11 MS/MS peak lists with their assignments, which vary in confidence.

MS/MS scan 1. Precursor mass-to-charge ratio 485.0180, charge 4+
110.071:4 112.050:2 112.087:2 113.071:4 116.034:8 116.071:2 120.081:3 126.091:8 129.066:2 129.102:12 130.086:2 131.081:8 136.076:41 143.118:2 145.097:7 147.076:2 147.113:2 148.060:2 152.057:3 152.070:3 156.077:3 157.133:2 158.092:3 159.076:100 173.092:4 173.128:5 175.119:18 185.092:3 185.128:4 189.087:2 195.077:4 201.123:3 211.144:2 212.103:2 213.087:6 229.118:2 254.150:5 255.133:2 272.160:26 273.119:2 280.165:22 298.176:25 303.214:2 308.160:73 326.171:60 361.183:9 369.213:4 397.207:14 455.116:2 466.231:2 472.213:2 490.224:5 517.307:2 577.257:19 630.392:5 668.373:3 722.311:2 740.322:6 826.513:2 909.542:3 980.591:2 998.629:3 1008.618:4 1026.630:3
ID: TAKKLGVQTVAVYSEADR via the M+1 peak
Estimated probability: 90%
PTMs: none
Calculated monoisotopic mass: 1935.0425 Da
Organism: Homo sapiens
Interpreted peaks: Imm-R-NH3 = 112.087; Imm-Y = 136.076; a2 = 145.097; y1-NH3 = 158.092; b2 = 173.092; y1 = 175.119; internal-TVA-H2O = 254.150; internal-TVA = 272.160; y2-NH3 = 273.119; y3 = 361.183; y4-H2O = 472.213; y4 = 490.224; y5 = 577.257; y6-H2O = 722.311; y6 = 740.322; b8 = 826.513; b9-H2O = 909.542; a10 = 998.629; b10-H2O = 1008.618; b10 = 1026.630

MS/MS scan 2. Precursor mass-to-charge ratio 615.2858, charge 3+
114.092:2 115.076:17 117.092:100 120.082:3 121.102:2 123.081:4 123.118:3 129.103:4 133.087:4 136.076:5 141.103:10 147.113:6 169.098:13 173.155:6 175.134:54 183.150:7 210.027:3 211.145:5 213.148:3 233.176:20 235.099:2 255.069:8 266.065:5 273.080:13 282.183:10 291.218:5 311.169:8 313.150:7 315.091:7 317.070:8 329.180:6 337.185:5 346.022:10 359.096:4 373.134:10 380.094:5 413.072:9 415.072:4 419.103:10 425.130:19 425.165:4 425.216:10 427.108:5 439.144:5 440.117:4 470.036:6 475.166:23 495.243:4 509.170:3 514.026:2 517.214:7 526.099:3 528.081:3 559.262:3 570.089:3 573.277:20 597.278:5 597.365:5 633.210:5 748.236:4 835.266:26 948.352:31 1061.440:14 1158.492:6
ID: ISC(+57.02)WRM(+15.99)AEDELFNR via the M+1 peak
Estimated probability: 55%
Next best: ISGYISEASGESQDIC(+57.02)K (10%)
Interpreted peaks (first sequence): Imm-F = 120.082; b8-NH3^2 = 517.214

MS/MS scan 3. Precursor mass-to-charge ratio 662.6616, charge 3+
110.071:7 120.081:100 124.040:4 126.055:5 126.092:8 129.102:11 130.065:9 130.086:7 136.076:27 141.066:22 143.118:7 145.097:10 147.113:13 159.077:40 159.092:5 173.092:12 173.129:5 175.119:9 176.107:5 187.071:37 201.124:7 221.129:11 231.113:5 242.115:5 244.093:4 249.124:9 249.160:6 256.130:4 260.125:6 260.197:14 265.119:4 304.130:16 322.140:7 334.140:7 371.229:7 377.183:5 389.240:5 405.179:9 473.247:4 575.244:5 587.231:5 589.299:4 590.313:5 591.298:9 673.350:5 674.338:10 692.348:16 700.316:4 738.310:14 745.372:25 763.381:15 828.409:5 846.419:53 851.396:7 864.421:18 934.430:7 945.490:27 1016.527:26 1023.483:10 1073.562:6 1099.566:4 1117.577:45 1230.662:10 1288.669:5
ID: GEFTGTYITAVTATSN(-17.03)EIK
Estimated probability: 45%
Interpreted peaks: Imm-F = 120.081; y1-H2O = 129.102; y1-NH3 = 130.086; Imm-Y = 136.076; internal-TA-CO = 145.097; y1 = 147.113; a2 = 159.077; internal-TA = 173.092; internal-VT-CO = 173.129; b2 = 187.071; internal-VT = 201.124; internal-FT-CO = 221.129; internal-FT-H2O = 231.113; internal-TGT-H2O = 242.115; internal-FT = 249.124; internal-TGT = 260.125; y2 = 260.197; internal-TY = 265.119; internal-GTY-H2O = 304.130; internal-GTY = 322.140; b3 = 334.140; y3-H2O = 371.229; y3 = 389.240; y9^2 = 473.247; b6-H2O = 575.244; y6 = 674.338; b7-H2O = 738.310; y7 = 745.372; y8-H2O = 828.409; y8 = 846.419; b8-H2O = 851.396; y9 = 945.490; y10 = 1016.527; b10-H2O = 1023.483; y11-H2O = 1099.566; y11 = 1117.577; y12 = 1230.662

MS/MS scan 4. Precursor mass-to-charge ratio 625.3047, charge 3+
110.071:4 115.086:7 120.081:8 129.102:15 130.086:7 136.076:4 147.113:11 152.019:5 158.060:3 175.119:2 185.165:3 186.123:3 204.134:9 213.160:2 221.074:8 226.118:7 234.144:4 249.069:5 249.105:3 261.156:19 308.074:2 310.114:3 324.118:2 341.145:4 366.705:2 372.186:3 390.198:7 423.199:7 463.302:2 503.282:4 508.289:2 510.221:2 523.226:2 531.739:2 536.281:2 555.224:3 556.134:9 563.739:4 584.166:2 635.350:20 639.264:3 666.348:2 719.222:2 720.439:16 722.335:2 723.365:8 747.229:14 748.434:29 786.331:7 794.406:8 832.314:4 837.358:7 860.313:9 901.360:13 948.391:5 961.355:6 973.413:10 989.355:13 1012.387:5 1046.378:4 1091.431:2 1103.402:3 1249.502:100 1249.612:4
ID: LVLHGDIPQDFEM(+15.99)ESK
Estimated probability: 99%
PTMs: oxidation on M13
Calculated monoisotopic mass: 1872.8928 Da
Organism: Homo sapiens
Peptide ends: one end was not made by the enzyme
Interpreted peaks: Imm-H = 110.071; Imm-F = 120.081; y1-H2O = 129.102; y1-NH3 = 130.086; y1 = 147.113; a2 = 185.165; b2 = 213.160; y2 = 234.144; internal-HGD = 310.114; internal-PQD = 341.145; internal-LHGD = 423.199; b4 = 463.302; y4 = 510.221; y9-CH4SO^2 = 531.739; b10-NH3^2 = 536.281; y9-NH3^2 = 555.224; y9^2 = 563.739; b6 = 635.350; y5 = 639.264; a7 = 720.439; y6-CH4SO = 722.335; b7 = 748.434; y6 = 786.331; y7-CH4SO = 837.358; y7 = 901.360; y8-NH3 = 1012.387

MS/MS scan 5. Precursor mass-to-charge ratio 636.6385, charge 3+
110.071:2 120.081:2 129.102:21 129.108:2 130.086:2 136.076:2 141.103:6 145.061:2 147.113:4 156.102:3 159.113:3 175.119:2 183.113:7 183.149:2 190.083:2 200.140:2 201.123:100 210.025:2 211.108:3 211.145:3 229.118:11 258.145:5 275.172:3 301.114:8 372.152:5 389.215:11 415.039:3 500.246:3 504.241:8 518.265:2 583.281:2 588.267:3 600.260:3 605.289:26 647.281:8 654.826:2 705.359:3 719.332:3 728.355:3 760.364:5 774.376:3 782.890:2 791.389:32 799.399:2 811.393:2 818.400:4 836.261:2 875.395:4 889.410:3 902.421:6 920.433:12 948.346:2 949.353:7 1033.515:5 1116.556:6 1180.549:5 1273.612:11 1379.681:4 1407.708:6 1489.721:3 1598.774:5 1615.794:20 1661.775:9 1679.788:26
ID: DLN(+0.98)GQAKM(+15.99)IESVTDNQK
Estimated probability: 98%
PTMs: deamidation on N3 and oxidation on M8
Calculated monoisotopic mass: 1906.8942 Da
Organism: Homo sapiens
Interpreted peaks: y1-H2O = 129.102; y1-NH3 = 130.086; y1 = 147.113; internal-AK = 200.140; a2 = 201.123; b2-H2O = 211.108; b2 = 229.118; y2-NH3 = 258.145; y2 = 275.172; internal-N(+0.98)GQ = 301.114; internal-N(+0.98)GQA = 372.152; y3 = 389.215; y4 = 504.241; internal-KM(+15.99)IE = 518.265; y5-NH3 = 588.267; b6 = 600.260; y5 = 605.289; y11^2 = 654.826; b7 = 728.355; y14^2 = 782.890; y7 = 791.389; b8-CH4SO = 811.393; b8 = 875.395; y8-H2O = 902.421; y8 = 920.433; y9 = 1033.515; y10-CH4SO = 1116.556; y10 = 1180.549; y12 = 1379.681; y13-H2O = 1489.721; y15-CH4SO = 1615.794; y15-H2O = 1661.775; y15 = 1679.788

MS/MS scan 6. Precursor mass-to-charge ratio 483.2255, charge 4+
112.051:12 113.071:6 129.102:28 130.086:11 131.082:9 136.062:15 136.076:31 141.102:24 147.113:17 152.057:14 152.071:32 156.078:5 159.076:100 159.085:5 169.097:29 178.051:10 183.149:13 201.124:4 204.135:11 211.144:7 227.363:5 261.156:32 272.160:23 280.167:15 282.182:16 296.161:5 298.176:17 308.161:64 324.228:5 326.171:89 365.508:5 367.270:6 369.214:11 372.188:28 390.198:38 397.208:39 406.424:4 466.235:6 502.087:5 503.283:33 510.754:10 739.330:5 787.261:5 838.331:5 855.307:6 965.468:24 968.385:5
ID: FLEDDPSDPTYTSSLGGK via the M+1 peak
Estimated probability: 80%
Next best: DWHRPC(+57.02)LRC(+57.02)ERC(+57.02)GK (5%)
Interpreted peaks (first sequence): y1-H2O = 129.102; y1-NH3 = 130.086; y3^2 = 131.082; Imm-Y = 136.076; y1 = 147.113; y2 = 204.135; b3 = 390.198

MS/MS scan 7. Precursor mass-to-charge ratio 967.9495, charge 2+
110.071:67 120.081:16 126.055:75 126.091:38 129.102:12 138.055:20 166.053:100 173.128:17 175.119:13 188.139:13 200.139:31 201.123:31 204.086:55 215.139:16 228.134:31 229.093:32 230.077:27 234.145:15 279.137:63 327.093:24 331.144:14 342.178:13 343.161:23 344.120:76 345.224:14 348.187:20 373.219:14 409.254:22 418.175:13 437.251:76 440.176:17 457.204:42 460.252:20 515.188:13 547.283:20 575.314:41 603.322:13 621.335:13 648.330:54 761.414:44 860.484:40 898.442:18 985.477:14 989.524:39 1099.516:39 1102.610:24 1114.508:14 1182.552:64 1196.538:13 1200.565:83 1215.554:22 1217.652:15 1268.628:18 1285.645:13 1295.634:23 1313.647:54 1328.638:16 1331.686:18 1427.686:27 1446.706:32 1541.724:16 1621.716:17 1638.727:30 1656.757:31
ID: NINM(+15.99)DNDLEVLTSSPTR
Estimated probability: 90%
PTMs: oxidation on M4
Calculated monoisotopic mass: 1933.9051 Da
Organism: Homo sapiens
Interpreted peaks: y1 = 175.119; a2 = 200.139; b2 = 228.134; b3 = 342.178; internal-NDL = 343.161; y3 = 373.219; y4 = 460.252; y5 = 547.283; y6 = 648.330; y7 = 761.414; y8 = 860.484; y9 = 989.524; y10 = 1102.610; y12 = 1331.686; y13 = 1446.706

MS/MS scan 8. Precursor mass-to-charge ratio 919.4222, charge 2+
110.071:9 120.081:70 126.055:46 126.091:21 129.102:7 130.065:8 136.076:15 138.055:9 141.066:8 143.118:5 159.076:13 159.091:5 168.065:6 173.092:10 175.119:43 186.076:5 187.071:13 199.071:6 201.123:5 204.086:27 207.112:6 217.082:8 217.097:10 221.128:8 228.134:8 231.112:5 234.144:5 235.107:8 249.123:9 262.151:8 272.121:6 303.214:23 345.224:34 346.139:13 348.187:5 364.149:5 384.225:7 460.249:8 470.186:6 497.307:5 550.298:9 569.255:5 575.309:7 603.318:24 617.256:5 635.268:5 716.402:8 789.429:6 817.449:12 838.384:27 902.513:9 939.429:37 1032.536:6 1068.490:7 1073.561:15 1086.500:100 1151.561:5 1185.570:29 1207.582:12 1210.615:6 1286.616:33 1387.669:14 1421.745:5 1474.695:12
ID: FSESTTVFTGQCFIDR
Estimated probability: 99%
PTMs: none
Calculated monoisotopic mass: 1836.8352 Da
Organism: Gallus gallus
Interpreted peaks: Imm-F = 120.081; internal-TG-H2O = 141.066; internal-TG = 159.076; y1 = 175.119; internal-SE-H2O = 199.071; internal-TV = 201.123; a2 = 207.112; internal-SE = 217.082; b2-H2O = 217.097; internal-FT-CO = 221.128; internal-FT-H2O = 231.112; b2 = 235.107; internal-FT = 249.123; b3-H2O = 346.139; b3 = 364.149; y4 = 550.298; b6-H2O = 635.268; y7 = 838.384; y8 = 939.429; y9-H2O = 1068.490; y9 = 1086.500; y10 = 1185.570; y11 = 1286.616; y12 = 1387.669; y13 = 1474.695

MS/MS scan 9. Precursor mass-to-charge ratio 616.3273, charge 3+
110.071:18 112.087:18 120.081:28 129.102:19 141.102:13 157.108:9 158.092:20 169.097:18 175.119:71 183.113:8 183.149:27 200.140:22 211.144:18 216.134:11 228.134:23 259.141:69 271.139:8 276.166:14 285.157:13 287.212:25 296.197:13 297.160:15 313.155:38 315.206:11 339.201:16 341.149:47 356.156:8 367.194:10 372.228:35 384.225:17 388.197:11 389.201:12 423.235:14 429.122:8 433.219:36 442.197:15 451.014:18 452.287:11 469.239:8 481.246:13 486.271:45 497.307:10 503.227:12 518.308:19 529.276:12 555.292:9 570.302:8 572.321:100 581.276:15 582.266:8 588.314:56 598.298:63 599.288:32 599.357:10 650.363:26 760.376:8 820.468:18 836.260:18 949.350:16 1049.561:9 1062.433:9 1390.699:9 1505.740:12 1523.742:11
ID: no confident match

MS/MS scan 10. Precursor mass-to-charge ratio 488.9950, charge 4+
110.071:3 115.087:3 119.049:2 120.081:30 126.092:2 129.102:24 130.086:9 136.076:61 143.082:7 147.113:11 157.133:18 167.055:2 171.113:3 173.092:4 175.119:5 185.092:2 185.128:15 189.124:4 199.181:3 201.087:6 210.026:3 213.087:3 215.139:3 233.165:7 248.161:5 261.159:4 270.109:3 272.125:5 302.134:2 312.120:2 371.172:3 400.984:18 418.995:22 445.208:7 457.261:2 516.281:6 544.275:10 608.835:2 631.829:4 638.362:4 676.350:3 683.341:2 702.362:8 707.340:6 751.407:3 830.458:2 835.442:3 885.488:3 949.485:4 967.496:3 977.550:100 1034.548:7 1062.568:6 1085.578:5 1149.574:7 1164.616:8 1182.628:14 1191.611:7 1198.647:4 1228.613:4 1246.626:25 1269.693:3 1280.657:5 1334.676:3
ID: FLS(-18.01)DVYPDGFKGHM(+15.99)LTK
Estimated probability: 45%
Next best: FLSD(-18.01)VYPDGFKGHM(+15.99)LTK (45%)
Organism: Homo sapiens
Interpreted peaks (first sequence): Imm-H = 110.071; Imm-F = 120.081; y1-H2O = 129.102; y1-NH3 = 130.086; Imm-Y = 136.076; y1 = 147.113; a2 = 233.165; y2 = 248.161; b2 = 261.159; internal-PDG = 270.109; b4 = 445.208; a5 = 516.281; b5 = 544.275; y6-CH4SO = 638.362; y6 = 702.362; b6 = 707.340; y7 = 830.458; y9 = 1034.548; y10-CH4SO = 1085.578; y10 = 1149.574; y11-CH4SO = 1182.628; y11-H2O = 1228.613; y11 = 1246.626

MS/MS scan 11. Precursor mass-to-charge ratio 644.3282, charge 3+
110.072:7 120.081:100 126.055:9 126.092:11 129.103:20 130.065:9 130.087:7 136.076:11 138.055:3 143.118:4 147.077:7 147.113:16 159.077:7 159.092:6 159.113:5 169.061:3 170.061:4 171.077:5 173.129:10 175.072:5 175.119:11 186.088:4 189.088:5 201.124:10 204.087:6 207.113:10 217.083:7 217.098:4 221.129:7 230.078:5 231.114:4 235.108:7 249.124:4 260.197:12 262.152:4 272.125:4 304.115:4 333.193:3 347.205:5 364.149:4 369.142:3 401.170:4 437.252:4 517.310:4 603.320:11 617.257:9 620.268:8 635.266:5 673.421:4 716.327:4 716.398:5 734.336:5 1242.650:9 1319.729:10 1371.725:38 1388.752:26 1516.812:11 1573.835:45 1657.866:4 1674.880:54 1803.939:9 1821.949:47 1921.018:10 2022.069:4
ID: EAAEGLRMATNAAAQN(+0.98)AIK
Estimated probability: 35%
Next best: EAAEGLRMATNAAAQ(+0.98)NAIK (10%)
Interpreted peaks (first sequence): y1-H2O = 129.103; y1-NH3 = 130.087; y1 = 147.113; y2 = 260.197; b3 = 272.125; b4 = 401.170; y7 = 716.398

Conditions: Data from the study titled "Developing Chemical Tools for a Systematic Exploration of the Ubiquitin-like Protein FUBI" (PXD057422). The sample analysed here came from Homo sapiens. Proteolytic enzyme: trypsin. Source instrument: Orbitrap Exploris 480. Fragments with a clear isotope pattern were recalculated as singly charged ions.